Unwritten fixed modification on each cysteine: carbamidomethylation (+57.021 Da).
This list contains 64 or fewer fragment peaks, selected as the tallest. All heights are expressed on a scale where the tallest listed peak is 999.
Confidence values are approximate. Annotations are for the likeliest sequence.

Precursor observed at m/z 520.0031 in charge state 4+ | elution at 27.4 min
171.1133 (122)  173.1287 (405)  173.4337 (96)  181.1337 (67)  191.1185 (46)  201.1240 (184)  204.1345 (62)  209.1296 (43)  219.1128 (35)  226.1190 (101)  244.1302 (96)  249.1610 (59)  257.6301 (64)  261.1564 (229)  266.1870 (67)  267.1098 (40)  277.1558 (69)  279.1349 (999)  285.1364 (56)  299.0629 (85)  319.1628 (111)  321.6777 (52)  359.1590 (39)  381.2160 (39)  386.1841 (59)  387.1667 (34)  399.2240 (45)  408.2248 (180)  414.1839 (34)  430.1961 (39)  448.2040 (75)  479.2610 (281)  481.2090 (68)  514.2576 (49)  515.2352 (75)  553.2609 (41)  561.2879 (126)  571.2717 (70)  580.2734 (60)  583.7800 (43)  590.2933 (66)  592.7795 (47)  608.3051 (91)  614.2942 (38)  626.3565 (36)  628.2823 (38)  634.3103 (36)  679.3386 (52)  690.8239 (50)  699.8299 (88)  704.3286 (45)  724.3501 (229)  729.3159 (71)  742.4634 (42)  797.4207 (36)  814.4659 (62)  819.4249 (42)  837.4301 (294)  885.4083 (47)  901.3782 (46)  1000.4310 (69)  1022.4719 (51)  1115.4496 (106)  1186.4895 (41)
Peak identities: 261.1564 = y2; 408.2248 = y3; 479.2610 = y4; 608.3051 = y5; 679.3386 = y6; 1022.4719 = y9; 580.2734 = y10²⁺; 704.3286 = y12²⁺; 514.2576 = b4; 257.6301 = b4²⁺; 592.7795 = b10²⁺; 699.8299 = b12²⁺; 244.1302 = y2-NH3; 590.2933 = y5-H2O; 571.2717 = y10-H2O²⁺; 583.7800 = b10-H2O²⁺; 690.8239 = b12-H2O²⁺; 386.1841 = int(TFH)
What it could be: {"(+43.01)-LKDNGVTFHEVDAEAFNK": 0.85}
Mods: carbamylation on the N-terminus
Formula: C91H137N25O31
Theoretical neutral mass: 2075.9912 Da
Precursor error: -3.8 ppm
Matched intensity: 26%
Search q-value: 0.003
From protein: Bacterial extracellular solute-binding protein, family 7 (HMPREF0397_0438, D5RB53)
Protein's organism: Fusobacterium nucleatum
Measured neutral mass: 2075.983 Da

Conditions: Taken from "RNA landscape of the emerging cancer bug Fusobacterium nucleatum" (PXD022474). Species of origin: Fusobacterium nucleatum subsp. nucleatum ATCC 23726. Sample conditions: strain: ATCC 23726. Cleaved with trypsin. Instrument and fragmentation method: Orbitrap Fusion, HCD.